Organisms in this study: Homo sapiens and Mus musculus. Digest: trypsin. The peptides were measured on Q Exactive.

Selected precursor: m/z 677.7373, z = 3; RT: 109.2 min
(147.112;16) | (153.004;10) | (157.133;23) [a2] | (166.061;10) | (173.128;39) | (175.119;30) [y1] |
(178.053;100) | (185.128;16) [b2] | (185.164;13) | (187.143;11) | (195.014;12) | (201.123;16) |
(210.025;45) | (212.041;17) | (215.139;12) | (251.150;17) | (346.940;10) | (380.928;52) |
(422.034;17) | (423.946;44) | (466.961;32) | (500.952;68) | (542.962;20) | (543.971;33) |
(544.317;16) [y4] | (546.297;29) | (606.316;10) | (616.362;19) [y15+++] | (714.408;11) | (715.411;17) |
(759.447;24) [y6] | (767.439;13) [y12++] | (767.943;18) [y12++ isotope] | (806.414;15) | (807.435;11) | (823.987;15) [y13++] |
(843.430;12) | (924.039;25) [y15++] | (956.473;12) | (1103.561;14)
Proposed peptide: ALSLLKKEFELSKLQQR
Assignment confidence: good
Also possible: none
Mods: none | Chemical formula: C92H159N25O26 | Mass error: +0.6 ppm | Intensity explained: 22% | Bond coverage: 6 of 16 | Order taken from the database: A1-L2, S3-L4, K6-L11, S12-K13, L14-Q16